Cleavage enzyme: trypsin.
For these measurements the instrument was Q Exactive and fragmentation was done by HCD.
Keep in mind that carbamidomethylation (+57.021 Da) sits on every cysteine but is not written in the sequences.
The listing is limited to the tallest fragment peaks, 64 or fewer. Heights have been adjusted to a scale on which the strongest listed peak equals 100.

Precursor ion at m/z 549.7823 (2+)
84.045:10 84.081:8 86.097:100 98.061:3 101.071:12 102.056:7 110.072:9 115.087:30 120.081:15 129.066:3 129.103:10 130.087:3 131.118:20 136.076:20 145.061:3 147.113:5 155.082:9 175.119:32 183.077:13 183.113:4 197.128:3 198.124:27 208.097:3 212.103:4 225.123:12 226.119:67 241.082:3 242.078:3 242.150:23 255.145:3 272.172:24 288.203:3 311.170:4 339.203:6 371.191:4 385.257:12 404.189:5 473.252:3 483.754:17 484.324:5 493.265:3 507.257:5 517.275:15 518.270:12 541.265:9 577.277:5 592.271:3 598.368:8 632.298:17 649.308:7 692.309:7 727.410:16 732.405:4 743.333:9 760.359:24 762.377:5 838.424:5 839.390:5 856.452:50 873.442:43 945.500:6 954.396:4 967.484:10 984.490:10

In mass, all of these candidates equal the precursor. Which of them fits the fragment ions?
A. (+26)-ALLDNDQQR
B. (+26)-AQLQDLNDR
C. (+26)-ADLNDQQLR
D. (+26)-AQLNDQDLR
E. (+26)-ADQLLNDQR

(+26)-AQLQDLNDR (B).

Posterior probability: 85%
Annotation:
imm. L/I	86.097
b(2)+	226.119
y(7)+	873.442
y(1)+	175.119
a(2)+	198.124
y(6)+	760.359
QL internal	242.150
y(5)+	632.298
y(4)+	517.275
imm. Q	101.071
imm. Q-NH3	84.045
y(6)-NH3+	743.333
p-NH3++	541.265
b(3)+	339.203
y(3)+	404.189
b(1)+	98.061